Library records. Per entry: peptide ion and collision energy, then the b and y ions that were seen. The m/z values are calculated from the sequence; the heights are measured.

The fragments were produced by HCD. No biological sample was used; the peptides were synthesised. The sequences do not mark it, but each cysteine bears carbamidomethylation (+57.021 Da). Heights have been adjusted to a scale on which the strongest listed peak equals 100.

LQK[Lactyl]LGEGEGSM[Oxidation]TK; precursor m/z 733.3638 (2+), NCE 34
442.27[100.0] b3
911.38[90.2] y9
1024.46[50.5] y10
242.15[47.3] b2
1224.58[36.9] y11
725.31[33.9] y7
147.11[22.5] y1
539.25[20.8] y5
984.50[18.6] b9
248.16[10.0] y2
854.36[9.1] y8
395.20[8.2] y3
555.35[5.8] b4
482.23[5.8] y4
612.79[5.2] y11++
676.82[5.0] y12++

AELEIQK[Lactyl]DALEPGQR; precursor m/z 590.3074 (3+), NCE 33
360.20[100.0] y3
457.25[46.0] y4
175.12[24.4] y1
586.29[12.5] y5
201.09[9.5] b2
699.38[7.1] y6
443.21[6.7] b4
229.13[6.4] y4++
885.44[6.2] y8
556.30[3.9] b5
770.42[3.9] y7
314.17[3.0] b3
999.50[2.7] b8
1070.54[2.4] b9
1085.56[2.4] y9
303.18[1.4] y2

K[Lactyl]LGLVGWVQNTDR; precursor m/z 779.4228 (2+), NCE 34
975.46[100.0] y8
1244.64[85.0] y11
1074.53[64.2] y9
371.23[58.8] b3
175.12[32.5] y1
314.21[25.2] b2
732.36[21.9] y6
918.44[14.7] y7
1357.72[13.6] y12
1187.62[12.8] y10
633.30[12.4] y5
484.31[10.9] b4
505.24[9.2] y4
290.15[2.7] y2
391.19[2.6] y3
583.38[2.1] b5
826.48[1.3] b7

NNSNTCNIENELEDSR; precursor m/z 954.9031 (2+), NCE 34
262.15[100.0] y2
175.12[62.5] y1
229.09[26.9] b2
991.43[24.5] y8
506.22[14.1] y4
377.18[14.0] y3

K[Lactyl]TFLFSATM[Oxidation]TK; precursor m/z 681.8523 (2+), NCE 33
801.38[100.0] y7
449.24[85.0] b3
302.17[72.6] b2
1061.53[66.9] y9
654.31[63.9] y6
914.47[59.4] y8
147.11[40.9] y1
496.24[37.3] y4
1162.58[27.2] y10
248.16[25.9] y2
567.28[25.7] y5
395.20[21.5] y3
562.32[9.5] b4
284.14[7.0] y5++

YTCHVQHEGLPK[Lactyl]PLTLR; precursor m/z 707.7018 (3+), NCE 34
896.56[100.0] y7
599.39[70.4] y5
448.78[26.7] y7++
1066.66[17.6] y9
556.73[12.3] b9++
175.12[12.0] y1
799.50[9.4] y6
1195.70[7.4] y10
300.20[4.0] y5++
389.25[4.0] y3
265.12[3.9] b2
1009.64[3.5] y8
1332.76[3.3] y11
848.98[2.9] y14++
502.33[2.8] y4
661.80[2.7] b11++
1112.46[2.2] b9
666.89[2.0] y11++
1460.82[1.7] y12
400.26[1.4] y6++
780.45[1.4] y13++
288.20[1.2] y2
505.32[0.6] y8++

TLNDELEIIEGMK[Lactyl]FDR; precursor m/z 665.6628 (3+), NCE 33
825.39[100.0] y6
954.43[93.2] y7
1067.52[31.8] y8
437.21[31.2] y3
637.33[30.5] y4
815.38[24.6] b7
175.12[24.0] y1
768.37[17.4] y5
215.14[15.6] b2
928.46[10.9] b8
290.15[10.4] y2
573.25[9.4] b5
686.34[8.8] b6
1180.60[8.3] y9
444.21[6.2] b4
319.17[5.4] y4++
1309.65[4.7] y10
384.69[4.1] y5++
329.18[2.5] b3
413.20[2.3] y6++
1041.55[1.1] b9
1422.73[0.9] y11
477.72[0.8] y7++
534.26[0.7] y8++
1227.61[0.4] b11
1551.77[0.3] y12
1170.59[0.2] b10

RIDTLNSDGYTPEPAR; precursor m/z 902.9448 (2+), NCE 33
890.44[100.0] y8
915.45[83.5] b8
385.22[70.4] b3
343.21[67.1] y3
1420.67[38.5] y13
175.12[36.6] y1
1462.68[36.1] b13
569.30[15.0] y5
1236.59[14.7] b11
1648.78[7.7] y15
1206.54[7.6] y11
1135.54[7.5] b10
1092.50[7.3] y10
1535.70[7.1] y14
1319.62[6.3] y12
270.19[5.9] b2
1630.77[5.8] b15
486.27[5.4] b4
1005.46[4.4] y9
713.39[4.2] b6
670.35[3.8] y6
800.43[3.3] b7
599.35[3.0] b5
972.47[2.8] b9
833.42[1.9] y7
618.80[1.7] b11++